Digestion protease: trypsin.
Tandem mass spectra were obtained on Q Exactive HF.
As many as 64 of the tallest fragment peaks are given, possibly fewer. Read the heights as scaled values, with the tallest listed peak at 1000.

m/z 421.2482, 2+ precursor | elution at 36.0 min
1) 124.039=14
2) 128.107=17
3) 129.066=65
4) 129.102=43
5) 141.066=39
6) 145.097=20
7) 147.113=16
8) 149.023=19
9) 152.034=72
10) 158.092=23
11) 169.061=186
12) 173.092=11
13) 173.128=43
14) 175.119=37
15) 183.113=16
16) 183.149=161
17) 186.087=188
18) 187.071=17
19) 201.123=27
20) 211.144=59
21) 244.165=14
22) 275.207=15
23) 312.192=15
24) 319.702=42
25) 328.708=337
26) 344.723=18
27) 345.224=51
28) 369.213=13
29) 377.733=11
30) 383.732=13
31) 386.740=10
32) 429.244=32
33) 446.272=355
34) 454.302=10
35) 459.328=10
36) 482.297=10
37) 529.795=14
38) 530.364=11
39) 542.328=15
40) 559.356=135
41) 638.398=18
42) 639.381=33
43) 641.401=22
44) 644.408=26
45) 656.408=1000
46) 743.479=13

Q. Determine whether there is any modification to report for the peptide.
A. None.

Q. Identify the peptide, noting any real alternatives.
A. GQPITGLR - confident

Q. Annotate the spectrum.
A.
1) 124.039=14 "unknown"
2) 128.107=17 "unknown"
3) 129.066=65 "unknown"
4) 129.102=43 "unknown"
5) 141.066=39 "unknown"
6) 145.097=20 "unknown"
7) 147.113=16 "unknown"
8) 149.023=19 "unknown"
9) 152.034=72 "unknown"
10) 158.092=23 "a2"
11) 169.061=186 "b2-NH3"
12) 173.092=11 "unknown"
13) 173.128=43 "unknown"
14) 175.119=37 "y1"
15) 183.113=16 "unknown"
16) 183.149=161 "int(PI-CO)"
17) 186.087=188 "b2"
18) 187.071=17 "unknown"
19) 201.123=27 "unknown"
20) 211.144=59 "int(PI)"
21) 244.165=14 "unknown"
22) 275.207=15 "unknown"
23) 312.192=15 "int(PIT)"
24) 319.702=42 "y6-H2O++"
25) 328.708=337 "y6++"
26) 344.723=18 "unknown"
27) 345.224=51 "y3"
28) 369.213=13 "int(PITG)"
29) 377.733=11 "unknown"
30) 383.732=13 "y7-H2O++"
31) 386.740=10 "unknown"
32) 429.244=32 "y4-NH3"
33) 446.272=355 "y4"
34) 454.302=10 "unknown"
35) 459.328=10 "unknown"
36) 482.297=10 "int(PITGL)"
37) 529.795=14 "unknown"
38) 530.364=11 "unknown"
39) 542.328=15 "y5-NH3"
40) 559.356=135 "y5"
41) 638.398=18 "y6-H2O"
42) 639.381=33 "y6-NH3"
43) 641.401=22 "unknown"
44) 644.408=26 "unknown"
45) 656.408=1000 "y6"
46) 743.479=13 "unknown"

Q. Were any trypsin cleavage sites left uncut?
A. Count: 0.